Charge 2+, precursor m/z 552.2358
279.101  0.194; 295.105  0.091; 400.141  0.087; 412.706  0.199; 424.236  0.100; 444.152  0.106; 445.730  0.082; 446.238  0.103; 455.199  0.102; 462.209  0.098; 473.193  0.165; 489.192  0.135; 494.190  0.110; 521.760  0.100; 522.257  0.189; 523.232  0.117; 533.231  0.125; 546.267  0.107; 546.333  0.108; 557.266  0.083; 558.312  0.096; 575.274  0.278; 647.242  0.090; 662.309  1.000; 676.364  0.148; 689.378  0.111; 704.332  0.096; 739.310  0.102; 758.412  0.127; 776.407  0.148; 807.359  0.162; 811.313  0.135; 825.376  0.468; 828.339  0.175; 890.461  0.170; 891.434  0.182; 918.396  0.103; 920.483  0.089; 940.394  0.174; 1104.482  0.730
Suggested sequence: YDYSDEVGR
Assignment confidence: near certain
Molecular formula: C47H66N12O19
Calculated monoisotopic mass: 1102.4567 Da
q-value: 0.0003
Source protein: Condensin complex subunit 3 (YCG1, Q06680)
Precursor neutral mass: 1102.457 Da
Stretches of unproven order: D5-R9
Peak identities:
279.101  0.194 "b2"; 295.105  0.091 "?"; 400.141  0.087 "?"; 412.706  0.199 "?"; 424.236  0.100 "?"; 444.152  0.106 "?"; 445.730  0.082 "?"; 446.238  0.103 "?"; 455.199  0.102 "?"; 462.209  0.098 "?"; 473.193  0.165 "?"; 489.192  0.135 "?"; 494.190  0.110 "?"; 521.760  0.100 "?"; 522.257  0.189 "?"; 523.232  0.117 "?"; 533.231  0.125 "?"; 546.267  0.107 "?"; 546.333  0.108 "?"; 557.266  0.083 "y5-H2O"; 558.312  0.096 "?"; 575.274  0.278 "y5"; 647.242  0.090 "?"; 662.309  1.000 "y6"; 676.364  0.148 "?"; 689.378  0.111 "?"; 704.332  0.096 "?"; 739.310  0.102 "?"; 758.412  0.127 "?"; 776.407  0.148 "?"; 807.359  0.162 "y7-H2O"; 811.313  0.135 "?"; 825.376  0.468 "y7"; 828.339  0.175 "?"; 890.461  0.170 "?"; 891.434  0.182 "?"; 918.396  0.103 "?"; 920.483  0.089 "?"; 940.394  0.174 "y8"; 1104.482  0.730 "?"

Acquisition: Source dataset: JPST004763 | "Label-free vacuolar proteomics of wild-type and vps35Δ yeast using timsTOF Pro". Source organism: Saccharomyces cerevisiae. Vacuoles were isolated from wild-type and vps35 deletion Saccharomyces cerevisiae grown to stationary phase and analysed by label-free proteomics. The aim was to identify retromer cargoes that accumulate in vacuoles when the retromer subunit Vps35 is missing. Conditions of this sample: strain: BY4741; material: isolated vacuoles; genotype: vps35 deletion; time: stationary phase. Proteins were proteolysed with trypsin. The instrument used was timsTOF Pro.